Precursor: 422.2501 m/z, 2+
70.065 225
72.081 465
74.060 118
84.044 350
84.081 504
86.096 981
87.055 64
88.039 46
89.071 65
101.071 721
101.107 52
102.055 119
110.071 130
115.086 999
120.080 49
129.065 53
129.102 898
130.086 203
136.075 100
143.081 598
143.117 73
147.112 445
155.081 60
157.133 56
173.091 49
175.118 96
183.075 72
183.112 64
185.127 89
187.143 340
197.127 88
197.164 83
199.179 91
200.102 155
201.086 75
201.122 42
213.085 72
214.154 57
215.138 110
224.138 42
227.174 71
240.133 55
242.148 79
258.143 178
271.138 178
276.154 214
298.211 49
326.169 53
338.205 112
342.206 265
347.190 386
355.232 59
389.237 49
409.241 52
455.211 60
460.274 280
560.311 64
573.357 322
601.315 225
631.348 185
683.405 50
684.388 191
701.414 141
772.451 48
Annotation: 147.112 is y1 +K; 276.154 is y2 +E; 347.190 is y3 +A; 460.274 is y4 +L; 573.357 is y5 +L; 701.414 is y6 +Q; 772.451 is y7 +A; 143.081 is b2 +AA; 271.138 is b3 +Q; 129.102 is y1-H2O; 130.086 is y1-NH3; 258.143 is y2-H2O; 683.405 is y6-H2O; 684.388 is y6-NH3; 342.206 is y6-H2O++; 115.086 is a2; 157.133 is int(LA-CO); 173.091 is int(AE-CO); 183.075 is int(AE-H2O); 185.127 is int(LA); 199.179 is int(LL-CO); 200.102 is int(AQ); 201.086 is int(AE); 214.154 is int(QL-CO); 227.174 is int(LL); 242.148 is int(QL); 298.211 is int(LLA); 355.232 is int(QLL); 84.044 is immonium E-H2O; 84.081 is immonium K-NH3; 86.096 is immonium L/I; 101.071 is immonium Q; 101.107 is immonium K; 102.055 is immonium E
Best candidate: AAQLLAEK
Probability correct: 99%
Runners-up: none found
Modified residues: none
Theoretical neutral mass: 842.4862 Da
Precursor error: -0.6 ppm
Matched intensity: 74%
Source protein: FAT atypical cadherin 3 (FAT3, A0A671VNZ1)
Protein positions: 694-701
Precursor neutral mass: 842.486 Da
Stretches of unproven order: none

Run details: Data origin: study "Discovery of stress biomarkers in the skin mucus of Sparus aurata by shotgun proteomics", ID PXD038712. This one is from Sparus aurata. Conditions of this sample: material: skin mucus; treatment: repeated net-handling. Proteolytic enzyme: trypsin. For these measurements the instrument was Q Exactive.